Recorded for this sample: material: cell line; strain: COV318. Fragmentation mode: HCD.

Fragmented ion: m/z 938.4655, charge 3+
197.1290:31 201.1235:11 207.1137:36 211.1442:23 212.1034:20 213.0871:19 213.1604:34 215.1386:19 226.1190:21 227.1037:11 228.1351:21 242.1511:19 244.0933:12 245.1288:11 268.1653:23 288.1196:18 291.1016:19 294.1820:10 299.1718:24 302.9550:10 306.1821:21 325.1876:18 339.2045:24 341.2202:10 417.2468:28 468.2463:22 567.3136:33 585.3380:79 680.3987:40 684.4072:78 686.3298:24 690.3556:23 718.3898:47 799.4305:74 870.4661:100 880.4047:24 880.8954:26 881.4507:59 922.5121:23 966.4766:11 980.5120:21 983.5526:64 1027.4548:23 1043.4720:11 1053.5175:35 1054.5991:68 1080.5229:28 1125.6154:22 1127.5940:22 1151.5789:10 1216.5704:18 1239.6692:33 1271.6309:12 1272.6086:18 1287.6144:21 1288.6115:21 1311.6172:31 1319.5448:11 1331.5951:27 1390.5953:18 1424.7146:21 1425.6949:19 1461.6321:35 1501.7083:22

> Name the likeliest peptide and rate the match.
{"(ac)-M(ox)TPAARPEDYEAALNAALADVPELAR": "99%"}

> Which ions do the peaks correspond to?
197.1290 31 int(VP)
201.1235 11 ?
207.1137 36 ?
211.1442 23 ?
212.1034 20 ?
213.0871 19 ?
213.1604 34 ?
215.1386 19 ?
226.1190 21 ?
227.1037 11 b2-CH4SO
228.1351 21 int(LN)
242.1511 19 ?
244.0933 12 ?
245.1288 11 ?
268.1653 23 ?
288.1196 18 ?
291.1016 19 b2
294.1820 10 ?
299.1718 24 int(ALN)
302.9550 10 ?
306.1821 21 ?
325.1876 18 ?
339.2045 24 ?
341.2202 10 ?
417.2468 28 ?
468.2463 22 ?
567.3136 33 ?
585.3380 79 y5
680.3987 40 ?
684.4072 78 y6
686.3298 24 b6
690.3556 23 ?
718.3898 47 ?
799.4305 74 y7
870.4661 100 y8
880.4047 24 b16 2+
880.8954 26 ?
881.4507 59 ?
922.5121 23 ?
966.4766 11 ?
980.5120 21 ?
983.5526 64 y9
1027.4548 23 b9
1043.4720 11 ?
1053.5175 35 ?
1054.5991 68 y10
1080.5229 28 ?
1125.6154 22 y11
1127.5940 22 ?
1151.5789 10 ?
1216.5704 18 ?
1239.6692 33 y12
1271.6309 12 ?
1272.6086 18 ?
1287.6144 21 ?
1288.6115 21 ?
1311.6172 31 b25-NH3 2+
1319.5448 11 b11
1331.5951 27 ?
1390.5953 18 b12
1424.7146 21 ?
1425.6949 19 ?
1461.6321 35 b13
1501.7083 22 ?

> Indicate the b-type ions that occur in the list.
b2, b6, b9, b11, b12, b13 and b16.

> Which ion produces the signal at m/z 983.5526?
mz=983.5526; ion=y9; description=the last 9 residues (LADVPELAR), charge 1+

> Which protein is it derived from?
1,4-alpha-glucan-branching enzyme (GBE1, Q04446), residues 5 to 30.